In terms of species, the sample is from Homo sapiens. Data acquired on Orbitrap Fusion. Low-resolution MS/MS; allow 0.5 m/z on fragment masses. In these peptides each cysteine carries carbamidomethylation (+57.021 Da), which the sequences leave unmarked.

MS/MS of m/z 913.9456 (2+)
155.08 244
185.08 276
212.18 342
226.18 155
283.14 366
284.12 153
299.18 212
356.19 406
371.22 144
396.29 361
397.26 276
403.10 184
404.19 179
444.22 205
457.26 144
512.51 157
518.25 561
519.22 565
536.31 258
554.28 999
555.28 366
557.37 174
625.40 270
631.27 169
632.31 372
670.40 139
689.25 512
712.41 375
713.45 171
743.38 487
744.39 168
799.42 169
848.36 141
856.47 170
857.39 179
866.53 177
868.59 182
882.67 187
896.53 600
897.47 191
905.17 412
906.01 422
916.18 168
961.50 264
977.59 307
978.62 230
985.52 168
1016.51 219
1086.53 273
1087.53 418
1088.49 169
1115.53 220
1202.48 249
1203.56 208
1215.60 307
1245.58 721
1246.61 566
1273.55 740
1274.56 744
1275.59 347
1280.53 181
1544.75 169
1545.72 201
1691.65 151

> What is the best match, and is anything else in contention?
GGYR(+10)PSDLCVSAPTGSGK(+8) (99%)

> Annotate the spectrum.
{"155.08": "y1", "212.18": "y2", "299.18": "y3", "356.19": "y4", "444.22": "b4", "457.26": "y5", "536.31": "y6-H2O", "554.28": "y6", "555.28": "y6 iso1", "625.40": "y7", "712.41": "y8", "713.45": "y8 iso1", "743.38": "b7", "744.39": "b7 iso1", "856.47": "b8", "857.39": "y16²⁺", "905.17": "p-H2O²⁺", "1016.51": "b9", "1115.53": "b10", "1202.48": "b11", "1203.56": "b11 iso1", "1273.55": "b12", "1274.56": "b12 iso1"}

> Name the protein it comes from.
ATP-dependent RNA helicase DDX51 (DDX51, Q8N8A6), residues 245 to 262.